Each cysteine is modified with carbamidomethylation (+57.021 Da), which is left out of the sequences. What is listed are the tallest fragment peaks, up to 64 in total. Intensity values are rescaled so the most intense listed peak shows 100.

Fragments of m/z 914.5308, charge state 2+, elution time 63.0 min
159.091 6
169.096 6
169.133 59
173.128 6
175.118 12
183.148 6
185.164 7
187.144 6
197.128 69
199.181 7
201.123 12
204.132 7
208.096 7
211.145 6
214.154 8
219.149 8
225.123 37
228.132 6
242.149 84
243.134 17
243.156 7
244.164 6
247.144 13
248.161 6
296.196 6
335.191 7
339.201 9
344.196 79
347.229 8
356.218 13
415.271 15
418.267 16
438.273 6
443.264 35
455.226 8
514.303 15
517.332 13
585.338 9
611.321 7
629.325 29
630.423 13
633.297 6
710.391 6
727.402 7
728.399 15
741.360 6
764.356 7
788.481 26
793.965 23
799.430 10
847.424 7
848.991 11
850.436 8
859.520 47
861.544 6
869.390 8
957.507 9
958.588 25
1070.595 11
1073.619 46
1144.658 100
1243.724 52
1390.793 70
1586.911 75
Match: IQPVFVADVASAIVASLK
P(correct): 0.99
Also possible: none in contention
Elemental formula: C85H142N20O24; Calculated mass: 1827.0506 Da; Error: -1.9 ppm; Matched intensity: 78%; Backbone bonds with an ion: 13 of 17; Precursor neutral mass: 1827.047 Da
Peak assignments: 169.13 = int. PV-CO; 173.13 = int. SL-CO; 197.13 = int. PV; 201.12 = int. SL; 214.15 = a(2); 219.15 = int. VF-CO; 225.12 = b(2)-NH3; 242.15 = b(2); 247.14 = int. VF; 339.20 = b(3); 344.20 = int. PVF; 347.23 = y(3); 418.27 = y(4); 438.27 = b(4); 443.26 = int. PVFV; 514.30 = int. PVFVA; 517.33 = y(5); 585.34 = b(5); 629.33 = int. PVFVAD; 630.42 = y(6); 788.48 = y(8); 793.97 = y(16)(2+); 848.99 = y(17)-H2O(2+); 859.52 = y(9); 958.59 = y(10); 1073.62 = y(11); 1144.66 = y(12); 1243.72 = y(13); 1390.79 = y(14); 1586.91 = y(16)

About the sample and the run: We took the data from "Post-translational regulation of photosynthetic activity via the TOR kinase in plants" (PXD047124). Organism(s): Nicotiana benthamiana. The study asks how TOR kinase regulates the chloroplast ppGpp synthase RSH3. Proteomic runs in Nicotiana benthamiana leaves test proximity labelling of proteins by TurboID-LST8 against a TurboID-YFP control (with or without co-expressed RSH3-GFP, 30 min or 2 h biotin). They also map phosphosites on immunoprecipitated RSH3 N-terminal region-GFP after TOR inhibition with AZD-8055 or a mock control. The sample: material: leaf; treatment: biotin labelling; time: 30 min; extract: streptavidin enrichment of biotinylated proteins. Protease: trypsin. Fragment spectra were generated by HCD and measured on Q Exactive.